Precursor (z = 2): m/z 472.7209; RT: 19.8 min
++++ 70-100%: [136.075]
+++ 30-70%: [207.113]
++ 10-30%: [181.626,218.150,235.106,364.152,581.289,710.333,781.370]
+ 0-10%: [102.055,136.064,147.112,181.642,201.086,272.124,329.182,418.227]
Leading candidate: YAEYAEAK
Confidence: firm
PTMs: none; Mass error: -1.5 ppm; Matched intensity: 90%; Backbone bonds with an ion: 6 of 7; Order taken from the database: A5-E6
Peaks accounted for:
immonium E 102.055
immonium Y 136.075
y1+ 147.112
internal AE 201.086
a2+ 207.113
y2+ 218.150
b2+ 235.106
internal AEA 272.124
y3-H2O+ 329.182
b3+ 364.152
y4+ 418.227
y5+ 581.289
y6+ 710.333
y7+ 781.370

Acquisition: Sample origin: Arabidopsis thaliana. Recorded for this sample: genotype: DCS3 overexpression (HA tag); treatment: immunoprecipitation bait DCS3 (HA tag). Protease used: trypsin. MS/MS on Orbitrap Fusion, fragmentation by HCD.